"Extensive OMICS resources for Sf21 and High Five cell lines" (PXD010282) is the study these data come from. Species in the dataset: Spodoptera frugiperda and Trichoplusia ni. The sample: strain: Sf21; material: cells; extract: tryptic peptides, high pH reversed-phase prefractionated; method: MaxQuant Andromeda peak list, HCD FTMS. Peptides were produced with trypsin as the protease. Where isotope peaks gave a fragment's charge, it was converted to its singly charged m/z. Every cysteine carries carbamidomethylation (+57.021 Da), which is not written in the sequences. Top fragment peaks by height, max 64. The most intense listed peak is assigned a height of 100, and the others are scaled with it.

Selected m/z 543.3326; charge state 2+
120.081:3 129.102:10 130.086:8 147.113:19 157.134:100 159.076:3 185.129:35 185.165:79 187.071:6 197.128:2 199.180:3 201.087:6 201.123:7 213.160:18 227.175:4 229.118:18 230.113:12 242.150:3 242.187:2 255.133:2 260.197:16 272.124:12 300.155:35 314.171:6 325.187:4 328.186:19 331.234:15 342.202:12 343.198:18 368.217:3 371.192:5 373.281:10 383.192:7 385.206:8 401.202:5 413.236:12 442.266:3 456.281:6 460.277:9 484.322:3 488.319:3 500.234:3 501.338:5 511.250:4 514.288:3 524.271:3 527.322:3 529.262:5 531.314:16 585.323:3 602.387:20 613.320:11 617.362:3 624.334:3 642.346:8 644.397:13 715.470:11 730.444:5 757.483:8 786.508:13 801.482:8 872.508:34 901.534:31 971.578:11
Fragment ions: y1 +K = 147.11; y2 +L = 260.20; y3 +L = 373.28; y4 +Q = 501.34; y5 +T = 602.39; y6 +L = 715.47; y7 +A = 786.51; y8 +D = 901.53; b2 +AL = 185.13; b3 +D = 300.16; b4 +A = 371.19; b6 +LT = 585.32; y1-H2O = 129.10; y1-NH3 = 130.09; y2-H2O = 242.19; y8-H2O++ = 442.27; a2 = 157.13; a4 = 343.20; int(DA-CO) = 159.08; int(DA) = 187.07; int(LL-CO) = 199.18; int(LD-CO) = 201.12; int(LL) = 227.18; int(LD) = 229.12; int(TQ) = 230.11; int(QL) = 242.15; int(DALT) = 401.20; int(LDAL) = 413.24; int(LTQL) = 456.28
Possible identities:
1) ALDALTQLLK (confidence 99%)
Mods: none | Molecular formula: C49H88N12O15 | Mass error: +1.3 ppm | Explained intensity: 54%